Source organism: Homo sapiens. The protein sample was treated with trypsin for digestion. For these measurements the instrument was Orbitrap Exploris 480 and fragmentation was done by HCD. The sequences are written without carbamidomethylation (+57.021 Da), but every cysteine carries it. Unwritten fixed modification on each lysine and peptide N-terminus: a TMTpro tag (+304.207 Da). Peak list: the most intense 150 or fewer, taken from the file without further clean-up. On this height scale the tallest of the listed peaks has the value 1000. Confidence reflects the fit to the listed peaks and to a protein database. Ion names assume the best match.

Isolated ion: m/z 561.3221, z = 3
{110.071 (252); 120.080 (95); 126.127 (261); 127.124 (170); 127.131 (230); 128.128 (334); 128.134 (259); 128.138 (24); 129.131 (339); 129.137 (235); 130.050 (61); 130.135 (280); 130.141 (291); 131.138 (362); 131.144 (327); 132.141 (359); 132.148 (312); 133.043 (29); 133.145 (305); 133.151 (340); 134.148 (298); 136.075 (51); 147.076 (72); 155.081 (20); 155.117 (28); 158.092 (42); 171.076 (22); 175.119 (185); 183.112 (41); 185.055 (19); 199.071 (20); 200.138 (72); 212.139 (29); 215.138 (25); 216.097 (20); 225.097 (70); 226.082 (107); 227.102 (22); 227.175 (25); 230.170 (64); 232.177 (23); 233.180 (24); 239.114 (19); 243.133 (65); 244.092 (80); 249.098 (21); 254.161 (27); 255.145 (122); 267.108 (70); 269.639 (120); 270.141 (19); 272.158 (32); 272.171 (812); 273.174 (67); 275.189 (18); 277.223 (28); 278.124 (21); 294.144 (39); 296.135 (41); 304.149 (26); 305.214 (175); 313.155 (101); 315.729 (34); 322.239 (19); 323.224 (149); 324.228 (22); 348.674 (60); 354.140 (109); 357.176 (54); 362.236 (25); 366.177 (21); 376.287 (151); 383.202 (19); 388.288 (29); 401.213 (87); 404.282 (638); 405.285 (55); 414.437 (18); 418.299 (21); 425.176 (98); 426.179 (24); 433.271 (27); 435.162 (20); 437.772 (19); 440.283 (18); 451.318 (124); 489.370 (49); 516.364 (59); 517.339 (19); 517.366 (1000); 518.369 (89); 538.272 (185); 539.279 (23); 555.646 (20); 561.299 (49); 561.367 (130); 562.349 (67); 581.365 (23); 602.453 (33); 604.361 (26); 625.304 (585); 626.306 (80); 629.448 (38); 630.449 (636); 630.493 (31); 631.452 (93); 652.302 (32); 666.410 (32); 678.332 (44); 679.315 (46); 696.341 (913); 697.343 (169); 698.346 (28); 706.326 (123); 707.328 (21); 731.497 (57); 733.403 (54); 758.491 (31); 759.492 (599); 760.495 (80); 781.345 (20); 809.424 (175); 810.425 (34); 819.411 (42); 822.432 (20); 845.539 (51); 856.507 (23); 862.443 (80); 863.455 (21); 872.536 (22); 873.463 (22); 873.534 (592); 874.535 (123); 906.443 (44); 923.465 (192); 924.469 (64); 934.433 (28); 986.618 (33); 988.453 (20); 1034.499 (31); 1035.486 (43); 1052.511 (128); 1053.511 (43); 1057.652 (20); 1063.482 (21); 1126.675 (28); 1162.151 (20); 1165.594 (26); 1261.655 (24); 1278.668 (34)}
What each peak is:
  110.07 immonium H
  126.13 reporter
  127.12 reporter
  127.13 reporter
  128.13 reporter
  128.13 reporter
  128.14 reporter
  129.13 reporter
  129.14 reporter
  130.14 reporter
  130.14 reporter
  131.14 reporter
  131.14 reporter
  132.14 reporter
  132.15 reporter
  133.15 reporter
  133.15 reporter
  134.15 reporter
  158.09 y1-NH3
  175.12 y1
  215.14 internal-LE-CO
  216.10 internal-EN-CO
  225.10 internal-SH
  226.08 internal-EN-H2O
  227.10 internal-EP
  227.18 internal-IL
  239.11 internal-HE-CO
  243.13 internal-LE
  244.09 internal-EN
  249.10 internal-HE-H2O
  254.16 y2-H2O
  255.15 y2-NH3
  267.11 internal-HE
  269.64 y4++
  270.14 y4++ iso1
  272.16 internal-IAS
  272.17 y2
  273.17 y2 iso1
  278.12 internal-ASH-H2O
  296.14 internal-ASH
  304.15 y5-H2O++
  305.21 tag ion
  313.16 y5++
  348.67 y6++
  354.14 internal-SHE
  357.18 internal-LEN
  376.29 a1
  383.20 y3-H2O
  401.21 y3
  404.28 b1
  405.29 b1 iso1
  425.18 internal-ASHE
  426.18 internal-ASHE iso1
  489.37 a2
  517.37 b2
  518.37 b2 iso1
  538.27 y4
  539.28 y4 iso1
  555.65 precursor-NH3+++
  602.45 a3
  625.30 y5
  626.31 y5 iso1
  630.45 b3
  631.45 b3 iso1
  678.33 y6-H2O
  679.32 y6-NH3
  696.34 y6
  697.34 y6 iso1
  698.35 y6 iso2
  731.50 a4
  759.49 b4
  760.50 b4 iso1
  809.42 y7
  810.43 y7 iso1
  845.54 a5
  856.51 b5-NH3
  873.53 b5
  874.54 b5 iso1
  906.44 y8-NH3
  923.47 y8
  924.47 y8 iso1
  986.62 b6
  1034.50 y9-H2O
  1035.49 y9-NH3
  1052.51 y9
  1053.51 y9 iso1
  1057.65 b7
  1126.68 b8-H2O
  1165.59 y10
  1261.66 y11-NH3
  1278.67 y11
Assignment: VILENIASHEPR (confidence 99%)
Elemental formula: C68[13C]7H125N19[15N]2O22
Monoisotopic mass: 1680.9484 Da
Mass error: -2.3 ppm
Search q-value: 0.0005
Protein: Spectrin alpha chain, erythrocytic 1 (SPTA1, P02549)
Taxon: Homo sapiens